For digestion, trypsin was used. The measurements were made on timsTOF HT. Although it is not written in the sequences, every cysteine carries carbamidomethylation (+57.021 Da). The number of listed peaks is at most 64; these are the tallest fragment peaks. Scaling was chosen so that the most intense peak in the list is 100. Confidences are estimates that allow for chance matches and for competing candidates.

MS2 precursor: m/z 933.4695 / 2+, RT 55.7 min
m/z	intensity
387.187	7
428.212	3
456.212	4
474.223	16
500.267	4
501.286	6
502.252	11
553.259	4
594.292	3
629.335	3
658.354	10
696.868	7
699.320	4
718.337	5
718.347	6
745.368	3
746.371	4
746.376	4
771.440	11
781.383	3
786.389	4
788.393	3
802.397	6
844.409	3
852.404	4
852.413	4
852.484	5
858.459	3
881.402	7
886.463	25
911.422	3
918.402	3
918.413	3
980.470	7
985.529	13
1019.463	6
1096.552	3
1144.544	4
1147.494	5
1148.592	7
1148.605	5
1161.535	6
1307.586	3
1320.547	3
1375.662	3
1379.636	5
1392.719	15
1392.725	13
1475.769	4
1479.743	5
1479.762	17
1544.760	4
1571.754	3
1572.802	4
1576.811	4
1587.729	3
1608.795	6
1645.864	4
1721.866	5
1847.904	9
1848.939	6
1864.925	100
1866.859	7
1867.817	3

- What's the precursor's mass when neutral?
  1864.924 Da, the result of (m/z minus 1.00728) times 2.

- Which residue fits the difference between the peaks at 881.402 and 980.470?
  The step is 99.068; valine (V) has residue mass 99.068 and matches it.

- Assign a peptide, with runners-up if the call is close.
  SGIESPFYVDLRPLASD
Confidence: very high

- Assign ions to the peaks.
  {"387.187": "b4", "456.212": "b5-H2O", "474.223": "b5", "502.252": "y5", "553.259": "b6-H2O", "658.354": "y6", "696.868": "y12 2+", "718.337": "b7", "771.440": "y7", "881.402": "b8", "886.463": "y8", "980.470": "b9", "985.529": "y9", "1148.592": "y10", "1392.719": "y12", "1479.743": "y13", "1608.795": "y14", "1645.864": "b15", "1721.866": "y15"}

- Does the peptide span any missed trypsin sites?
  Zero missed sites.

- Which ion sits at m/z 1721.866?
  Assignment for m/z 1721.866: y15, i.e. the last 15 residues (IESPFYVDLRPLASD), charge 1+.

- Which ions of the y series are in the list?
  y5, y6, y7, y8, y9, y10, y12, y13, y14 and y15.

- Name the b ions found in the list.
  b4, b5, b7, b8, b9 and b15.